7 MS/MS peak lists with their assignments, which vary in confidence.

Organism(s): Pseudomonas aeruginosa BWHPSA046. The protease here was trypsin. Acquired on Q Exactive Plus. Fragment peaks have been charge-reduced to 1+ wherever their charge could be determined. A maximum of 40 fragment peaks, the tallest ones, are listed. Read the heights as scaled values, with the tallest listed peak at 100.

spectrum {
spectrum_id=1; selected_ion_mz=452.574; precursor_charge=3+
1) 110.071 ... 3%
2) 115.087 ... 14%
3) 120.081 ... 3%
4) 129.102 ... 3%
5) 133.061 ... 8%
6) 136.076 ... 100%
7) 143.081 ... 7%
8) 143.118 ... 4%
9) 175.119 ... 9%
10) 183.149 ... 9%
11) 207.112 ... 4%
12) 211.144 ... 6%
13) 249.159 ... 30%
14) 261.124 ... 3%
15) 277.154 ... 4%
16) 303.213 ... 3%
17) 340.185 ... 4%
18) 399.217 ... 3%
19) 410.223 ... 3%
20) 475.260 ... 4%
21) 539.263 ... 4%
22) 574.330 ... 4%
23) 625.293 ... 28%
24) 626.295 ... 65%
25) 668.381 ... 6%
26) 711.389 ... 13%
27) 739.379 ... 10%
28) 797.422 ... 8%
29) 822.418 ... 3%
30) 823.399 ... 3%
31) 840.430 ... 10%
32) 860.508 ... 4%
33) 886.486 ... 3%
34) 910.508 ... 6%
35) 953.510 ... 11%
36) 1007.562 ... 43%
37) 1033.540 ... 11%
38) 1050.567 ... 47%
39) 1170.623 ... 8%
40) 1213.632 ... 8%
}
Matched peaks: {"110.071": "imm(H)", "115.087": "a2", "136.076": "imm(Y)", "143.081": "b2", "175.119": "y1", "183.149": "internal PL-CO", "211.144": "internal PL", "261.124": "internal YP", "340.185": "internal PLE", "475.260": "y3", "574.330": "y4", "711.389": "y5", "822.418": "y6-H2O", "823.399": "y6-NH3", "840.430": "y6", "953.510": "y7", "1033.540": "y8-NH3", "1050.567": "y8", "1213.632": "y9"}
Likeliest peptide: AAYPLEHVEK(carb)R
Estimated probability: 85%
Other candidates: anything else, probability 15%
Modifications: carbamylation on K10 | Precursor neutral mass: 1354.700 Da

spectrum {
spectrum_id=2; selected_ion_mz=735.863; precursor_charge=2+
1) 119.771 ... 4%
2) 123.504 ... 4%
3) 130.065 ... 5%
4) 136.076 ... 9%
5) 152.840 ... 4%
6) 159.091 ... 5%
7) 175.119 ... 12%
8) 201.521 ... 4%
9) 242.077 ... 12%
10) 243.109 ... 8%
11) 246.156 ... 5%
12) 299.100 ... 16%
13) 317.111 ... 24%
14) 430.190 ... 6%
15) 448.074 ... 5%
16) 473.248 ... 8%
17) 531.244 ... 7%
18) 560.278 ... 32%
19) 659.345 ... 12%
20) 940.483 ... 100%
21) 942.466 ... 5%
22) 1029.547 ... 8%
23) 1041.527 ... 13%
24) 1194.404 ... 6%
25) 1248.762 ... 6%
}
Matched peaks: {"175.119": "y1", "242.077": "b2-H2O", "299.100": "b3-H2O", "317.111": "b3", "430.190": "b4", "473.248": "y4", "531.244": "b5", "940.483": "y8", "1041.527": "y9"}
Likeliest peptide: (cam)-DSGLTPEQISNPR
Estimated probability: 25%
Other candidates: D(cam)SGLTPEQISNPR, probability 15%; anything else, probability 60%
Precursor neutral mass: 1469.711 Da

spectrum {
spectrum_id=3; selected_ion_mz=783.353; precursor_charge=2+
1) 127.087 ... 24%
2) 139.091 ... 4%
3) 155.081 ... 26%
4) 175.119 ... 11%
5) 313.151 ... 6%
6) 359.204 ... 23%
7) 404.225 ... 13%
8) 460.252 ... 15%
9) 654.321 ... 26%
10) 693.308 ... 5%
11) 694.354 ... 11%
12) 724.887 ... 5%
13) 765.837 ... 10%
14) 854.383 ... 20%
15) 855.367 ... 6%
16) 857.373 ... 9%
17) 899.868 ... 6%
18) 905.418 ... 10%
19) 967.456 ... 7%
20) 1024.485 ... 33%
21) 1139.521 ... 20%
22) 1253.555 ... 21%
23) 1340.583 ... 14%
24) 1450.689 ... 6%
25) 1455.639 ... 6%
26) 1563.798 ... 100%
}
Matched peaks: {"127.087": "a2", "155.081": "b2", "175.119": "y1", "313.151": "b4", "359.204": "y3", "460.252": "y4", "694.354": "y6", "854.383": "y7", "967.456": "y8", "1024.485": "y9", "1139.521": "y10", "1253.555": "y11", "1340.583": "y12"}
Likeliest peptide: GPASNN(deam)GLC(cam)AYTPSR
Estimated probability: 98%
Modifications: deamidation on N6 and carbamidomethylation on C9 | Precursor neutral mass: 1564.691 Da

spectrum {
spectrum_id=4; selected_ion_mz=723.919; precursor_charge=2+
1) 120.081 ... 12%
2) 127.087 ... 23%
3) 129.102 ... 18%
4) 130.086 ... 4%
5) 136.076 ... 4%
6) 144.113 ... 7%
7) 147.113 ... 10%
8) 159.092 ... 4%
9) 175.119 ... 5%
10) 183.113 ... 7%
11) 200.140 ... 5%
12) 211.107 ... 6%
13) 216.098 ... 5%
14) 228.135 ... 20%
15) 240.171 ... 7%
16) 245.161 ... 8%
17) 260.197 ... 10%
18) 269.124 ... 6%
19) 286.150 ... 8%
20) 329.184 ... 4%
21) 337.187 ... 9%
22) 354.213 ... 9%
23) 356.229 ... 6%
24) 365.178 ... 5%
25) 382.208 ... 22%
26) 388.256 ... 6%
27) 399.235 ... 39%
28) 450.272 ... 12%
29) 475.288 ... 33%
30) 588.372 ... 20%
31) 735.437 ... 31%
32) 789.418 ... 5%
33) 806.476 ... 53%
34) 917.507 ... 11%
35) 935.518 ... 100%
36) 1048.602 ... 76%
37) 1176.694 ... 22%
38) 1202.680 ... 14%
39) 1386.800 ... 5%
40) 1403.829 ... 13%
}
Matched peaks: {"120.081": "imm(F)", "129.102": "y1-H2O", "130.086": "y1-NH3", "147.113": "y1", "200.140": "a2", "211.107": "b2-NH3", "216.098": "internal SQ", "228.135": "b2", "260.197": "y2", "286.150": "internal NK(carb)", "329.184": "internal LSQ", "382.208": "b3-NH3", "388.256": "y3", "399.235": "b3", "475.288": "y4", "588.372": "y5", "735.437": "y6", "806.476": "y7", "917.507": "y8-H2O", "935.518": "y8", "1048.602": "y9", "1202.680": "y10-NH3"}
Likeliest peptide: LNK(carb)LEAFLSQLK
Estimated probability: 90%
Modifications: carbamylation on K3 | Precursor neutral mass: 1445.823 Da

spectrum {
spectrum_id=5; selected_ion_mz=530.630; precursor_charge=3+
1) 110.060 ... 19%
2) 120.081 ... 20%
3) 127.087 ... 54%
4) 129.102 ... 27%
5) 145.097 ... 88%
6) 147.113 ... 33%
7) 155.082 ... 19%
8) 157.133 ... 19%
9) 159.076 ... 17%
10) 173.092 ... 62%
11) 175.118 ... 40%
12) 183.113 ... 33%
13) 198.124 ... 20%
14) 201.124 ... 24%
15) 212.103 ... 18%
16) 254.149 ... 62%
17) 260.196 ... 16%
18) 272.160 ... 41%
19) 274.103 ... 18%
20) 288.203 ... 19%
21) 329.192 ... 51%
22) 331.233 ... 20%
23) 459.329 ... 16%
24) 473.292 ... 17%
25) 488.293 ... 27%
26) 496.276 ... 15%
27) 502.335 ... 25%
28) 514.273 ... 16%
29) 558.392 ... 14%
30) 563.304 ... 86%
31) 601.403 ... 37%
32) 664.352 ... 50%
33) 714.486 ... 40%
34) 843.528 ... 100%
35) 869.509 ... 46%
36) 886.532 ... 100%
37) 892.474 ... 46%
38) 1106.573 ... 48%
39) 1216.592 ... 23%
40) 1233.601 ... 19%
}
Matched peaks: {"175.118": "y1", "183.113": "b2-H2O", "201.124": "b2", "254.149": "b3-H2O", "272.160": "b3", "329.192": "y3", "496.276": "y9^2+", "563.304": "y5", "664.352": "y6", "892.474": "y8", "1106.573": "y10"}
Likeliest peptide: LSALVDVGK(carb)TPHPGR
Estimated probability: 90%
Modifications: carbamylation on K9 | Precursor neutral mass: 1588.868 Da

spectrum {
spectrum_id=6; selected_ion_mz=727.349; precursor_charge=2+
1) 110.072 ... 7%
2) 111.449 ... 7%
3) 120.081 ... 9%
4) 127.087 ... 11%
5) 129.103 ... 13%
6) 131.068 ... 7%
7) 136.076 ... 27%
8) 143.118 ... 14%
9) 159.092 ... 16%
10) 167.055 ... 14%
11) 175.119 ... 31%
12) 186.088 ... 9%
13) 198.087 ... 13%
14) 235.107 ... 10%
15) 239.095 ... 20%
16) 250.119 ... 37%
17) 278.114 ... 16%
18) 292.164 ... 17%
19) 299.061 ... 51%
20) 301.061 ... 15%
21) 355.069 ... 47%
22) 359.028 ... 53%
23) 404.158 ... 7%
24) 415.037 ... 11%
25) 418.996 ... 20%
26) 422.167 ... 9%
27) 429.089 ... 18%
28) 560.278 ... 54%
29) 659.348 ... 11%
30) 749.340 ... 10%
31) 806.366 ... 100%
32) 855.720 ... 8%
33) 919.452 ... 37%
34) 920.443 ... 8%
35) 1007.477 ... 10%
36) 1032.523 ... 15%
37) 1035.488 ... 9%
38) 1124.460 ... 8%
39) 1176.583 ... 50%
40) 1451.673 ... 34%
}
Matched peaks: {"136.076": "imm(Y)", "175.119": "y1", "250.119": "a2", "278.114": "b2", "404.158": "b4-H2O", "422.167": "b4", "560.278": "y10^2+", "749.340": "y6", "806.366": "y7", "919.452": "y8", "1032.523": "y9", "1176.583": "y11"}
Likeliest peptide: NYGSLIGE(cam)STAER
Estimated probability: 35%
Other candidates: NYGSLIGESTAE(cam)R, probability 35%; anything else, probability 30%
Precursor neutral mass: 1452.683 Da

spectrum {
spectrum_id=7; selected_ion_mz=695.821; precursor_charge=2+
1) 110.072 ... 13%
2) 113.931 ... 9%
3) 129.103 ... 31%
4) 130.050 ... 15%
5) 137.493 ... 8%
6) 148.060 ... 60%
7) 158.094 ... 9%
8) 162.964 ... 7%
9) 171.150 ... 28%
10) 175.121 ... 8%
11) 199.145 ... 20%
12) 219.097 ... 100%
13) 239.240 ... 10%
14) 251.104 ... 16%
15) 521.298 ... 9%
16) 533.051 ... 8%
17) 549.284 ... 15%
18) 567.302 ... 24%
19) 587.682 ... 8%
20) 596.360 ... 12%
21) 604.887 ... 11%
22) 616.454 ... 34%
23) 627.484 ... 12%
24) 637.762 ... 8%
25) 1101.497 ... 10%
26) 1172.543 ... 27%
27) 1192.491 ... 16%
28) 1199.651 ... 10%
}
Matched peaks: {"130.050": "y1-H2O", "148.060": "y1", "171.150": "a2", "199.145": "b2", "219.097": "y2", "637.762": "y12-NH3^2+", "1101.497": "b10", "1172.543": "b11", "1192.491": "y11"}
Likeliest peptide: VVKEEGSEE(cam)GAAE
Estimated probability: 10%
Other candidates: VVKEEGSE(cam)EGAAE, probability 10%; VVKEE(cam)GSEEGAAE, probability 10%; VVKE(cam)EGSEEGAAE, probability 10%; anything else, probability 60%
Precursor neutral mass: 1389.627 Da